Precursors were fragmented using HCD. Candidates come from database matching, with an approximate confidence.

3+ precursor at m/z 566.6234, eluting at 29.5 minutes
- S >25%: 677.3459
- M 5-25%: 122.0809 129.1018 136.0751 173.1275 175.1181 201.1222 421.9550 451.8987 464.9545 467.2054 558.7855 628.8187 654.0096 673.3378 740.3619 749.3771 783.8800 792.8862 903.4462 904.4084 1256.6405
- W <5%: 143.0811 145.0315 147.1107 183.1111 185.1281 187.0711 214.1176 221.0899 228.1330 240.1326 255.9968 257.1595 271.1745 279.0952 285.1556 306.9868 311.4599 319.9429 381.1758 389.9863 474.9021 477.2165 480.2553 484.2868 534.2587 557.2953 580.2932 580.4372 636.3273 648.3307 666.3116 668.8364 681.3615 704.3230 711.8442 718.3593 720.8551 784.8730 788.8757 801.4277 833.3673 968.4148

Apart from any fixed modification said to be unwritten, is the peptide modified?
No modifications to list.

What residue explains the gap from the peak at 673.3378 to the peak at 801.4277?
The separation is 128.0899, consistent with lysine (K) at residue mass 128.0950.

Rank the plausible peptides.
{"LSGSPPQTEKPTHYR": "99%"}

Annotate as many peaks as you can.
136.0751  immonium Y
173.1275  a2
175.1181  y1
183.1111  b2-H2O
201.1222  b2
240.1326  b3-H2O
580.2932  y9^2+
628.8187  y10^2+
668.8364  y11-NH3^2+
673.3378  y5
677.3459  y11^2+
720.8551  y12^2+
740.3619  y13-H2O^2+
749.3771  y13^2+
783.8800  y14-H2O^2+
792.8862  y14^2+
801.4277  y6
1256.6405  y10